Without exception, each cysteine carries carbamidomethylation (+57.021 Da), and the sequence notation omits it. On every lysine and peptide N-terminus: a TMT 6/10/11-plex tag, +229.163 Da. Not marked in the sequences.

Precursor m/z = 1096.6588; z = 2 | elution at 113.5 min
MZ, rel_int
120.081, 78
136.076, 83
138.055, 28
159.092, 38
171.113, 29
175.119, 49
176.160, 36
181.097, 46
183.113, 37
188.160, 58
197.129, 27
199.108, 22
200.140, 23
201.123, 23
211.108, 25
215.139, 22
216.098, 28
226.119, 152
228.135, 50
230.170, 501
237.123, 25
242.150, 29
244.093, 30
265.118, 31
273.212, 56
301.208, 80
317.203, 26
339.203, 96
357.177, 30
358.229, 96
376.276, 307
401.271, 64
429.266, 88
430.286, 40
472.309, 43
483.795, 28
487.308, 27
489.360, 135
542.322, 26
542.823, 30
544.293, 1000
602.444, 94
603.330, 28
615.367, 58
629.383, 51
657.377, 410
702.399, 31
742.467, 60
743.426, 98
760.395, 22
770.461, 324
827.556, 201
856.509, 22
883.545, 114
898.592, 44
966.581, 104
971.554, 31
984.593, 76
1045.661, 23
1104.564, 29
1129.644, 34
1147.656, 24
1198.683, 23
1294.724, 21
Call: AGADIIITYFAPQLLK
Confidence: 99%
Competing matches: n/a
Modifications: only the fixed ones
Molecular formula: C99[13C]8H172N20[15N]2O26
Calculated mass: 2191.3022 Da
Precursor error: +0.4 ppm
Share of listed intensity explained: 81%
Protein: Delta-aminolevulinic acid dehydratase (Alad, P10518)
Organism: Mus musculus
Neutral mass: 2191.303 Da
Order not fixed by the main ion series: P12-Q13
Matched peaks: 544.293 [b4] | 230.170 [intact tag] | 657.377 [b5] | 770.461 [b6] | 376.276 [y1] | 827.556 [y5] | 226.119 [PQ internal] | 489.360 [y2] | 883.545 [b7] | 966.581 [b8-18] | 339.203 [PQL internal] | 358.229 [b2] | 602.444 [y3] | 429.266 [b3] | 136.076 [immonium Y] | 301.208 [b1] | 120.081 [immonium F] | 984.593 [b8] | 401.271 [a3] | 742.467 [a6] | 273.212 [a1] | 629.383 [a5] | 898.592 [y6] | 1129.644 [b9-18] | 265.118 [TY internal] | 357.177 [GADI internal] | 244.093 [GAD internal] | 242.150 [QL internal] | 197.129 [IT-18 internal] | 237.123 [TY-28 internal] | 1147.656 [b9] | 1045.661 [y7] | 215.139 [IT internal] | 1294.724 [b10]

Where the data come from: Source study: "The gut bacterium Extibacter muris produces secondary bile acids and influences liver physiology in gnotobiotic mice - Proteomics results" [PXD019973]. The biological material was derived from Mus musculus. The sample: material: liver. enzyme=trypsin. MS instrument: Q Exactive HF.